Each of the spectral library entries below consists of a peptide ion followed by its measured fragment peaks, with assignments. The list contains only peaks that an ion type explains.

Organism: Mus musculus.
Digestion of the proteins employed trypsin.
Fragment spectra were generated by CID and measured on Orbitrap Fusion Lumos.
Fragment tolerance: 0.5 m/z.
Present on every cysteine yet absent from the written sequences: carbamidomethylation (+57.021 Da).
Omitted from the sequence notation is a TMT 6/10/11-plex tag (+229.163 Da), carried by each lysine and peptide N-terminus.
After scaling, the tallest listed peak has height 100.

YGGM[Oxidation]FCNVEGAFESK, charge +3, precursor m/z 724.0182
376.21	38	y1
377.14	8	y1+i
463.29	61	y2
464.28	16	y2+i
574.23	8	y3-H2O
578.76	5	b8-H2O(2+)
588.02	76	b8(2+)
592.29	44	y3
593.31	17	y3+i
652.47	29	b9(2+)
671.94	10	b10-H2O(2+)
681.00	100	b10(2+)
685.39	7	y10(2+)
707.54	21	b11-H2O(2+)
739.43	28	y4
740.44	14	y4+i
789.84	18	b12(2+)
801.34	6	b5
810.35	5	y5
854.63	35	b13(2+)
867.46	11	y6
868.33	6	y6+i
889.19	9	y14(2+) or b14-H2O(2+)
898.12	37	b14(2+)
961.43	6	b6
996.49	10	y7
997.45	6	y7+i
1075.44	5	b7
1174.49	16	b8
1175.44	14	b8+i
1303.51	7	b9
1304.62	6	b9+i
1431.63	9	b11
Est. probability: 0.99

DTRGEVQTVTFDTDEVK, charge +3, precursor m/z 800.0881
345.16	6	b1
376.18	9	y1
475.29	7	y2
558.92	6	b8(2+)
604.35	13	y3
605.37	4	y3+i
608.47	13	b9(2+)
659.37	6	b4
701.35	100	y4-H2O
719.44	4	y4
756.43	6	y11(2+)
820.45	12	y5
821.47	5	y5+i
898.16	22	b14(2+)
935.50	8	y6
962.78	10	b15(2+)
1082.56	5	y7
1083.43	4	y7+i
1183.52	4	y8
Est. probability: 0.99